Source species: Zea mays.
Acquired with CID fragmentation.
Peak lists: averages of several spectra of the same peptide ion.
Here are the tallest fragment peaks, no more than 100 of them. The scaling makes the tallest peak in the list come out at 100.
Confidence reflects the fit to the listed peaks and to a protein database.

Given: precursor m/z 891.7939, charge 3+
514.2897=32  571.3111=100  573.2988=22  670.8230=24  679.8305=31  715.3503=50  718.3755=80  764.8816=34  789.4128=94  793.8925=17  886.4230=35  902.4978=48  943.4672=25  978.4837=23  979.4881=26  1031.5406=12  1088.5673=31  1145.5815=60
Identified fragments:
- y4, 514.2897
- y5, 571.3111
- y6, 718.3755
- y7, 789.4128
- y8, 902.4978
- y9, 1031.5406
- y10, 1088.5673
- y11, 1145.5815
- y11²⁺, 573.2988
- b13²⁺, 679.8305
- b14²⁺, 715.3503
- b15²⁺, 764.8816
- b18²⁺, 886.4230
- b20²⁺, 978.4837
- b13-H2O²⁺, 670.8230
Leading candidate: GLAVVHPYFTGSEAVGGEIAFGPEIR
Conf.: strong
Alternative assignments: n/a
Modifications: none
Share of listed intensity explained: 91%
Residues the ladder does not order: G1-E13, P23-R26